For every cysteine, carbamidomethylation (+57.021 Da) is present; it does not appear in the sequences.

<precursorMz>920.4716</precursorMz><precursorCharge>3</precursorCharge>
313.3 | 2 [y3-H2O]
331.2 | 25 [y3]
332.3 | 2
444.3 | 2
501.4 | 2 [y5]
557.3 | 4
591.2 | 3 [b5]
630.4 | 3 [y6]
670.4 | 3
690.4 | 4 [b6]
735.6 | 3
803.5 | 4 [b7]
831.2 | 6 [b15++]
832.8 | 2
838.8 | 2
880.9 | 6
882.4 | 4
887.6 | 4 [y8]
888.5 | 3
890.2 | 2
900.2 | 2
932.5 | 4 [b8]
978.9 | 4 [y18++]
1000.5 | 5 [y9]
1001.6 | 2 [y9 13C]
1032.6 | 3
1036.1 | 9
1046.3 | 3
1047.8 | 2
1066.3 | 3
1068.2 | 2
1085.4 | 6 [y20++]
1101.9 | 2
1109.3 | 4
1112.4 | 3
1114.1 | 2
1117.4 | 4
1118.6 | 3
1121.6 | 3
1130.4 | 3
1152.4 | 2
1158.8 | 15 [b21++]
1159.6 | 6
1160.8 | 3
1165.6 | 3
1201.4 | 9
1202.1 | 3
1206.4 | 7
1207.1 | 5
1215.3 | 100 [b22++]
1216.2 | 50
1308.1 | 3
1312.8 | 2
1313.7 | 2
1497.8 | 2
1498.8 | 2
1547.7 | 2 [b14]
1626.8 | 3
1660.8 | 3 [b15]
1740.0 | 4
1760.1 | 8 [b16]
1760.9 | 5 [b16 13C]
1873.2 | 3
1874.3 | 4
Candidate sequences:
1. ADLYQVLENASDDILVLQEEGIPSK (confidence 0.99)
Modifications: none; Chemical formula: C121H195N29O44; Intensity explained: 51%; Backbone bonds with an ion: 12 of 24; Protein match: Calpain catalytic domain-containing protein (A0A8W8MCE2); Protein positions: 422-446; Observed mass: 2758.393 Da

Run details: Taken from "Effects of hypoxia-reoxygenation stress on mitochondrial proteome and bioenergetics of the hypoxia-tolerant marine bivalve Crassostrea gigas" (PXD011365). Origin (species): Magallana gigas. For digestion, trypsin was used. Fragmentation technique: CID. Fragment masses are of low resolution, good to about 0.5 m/z.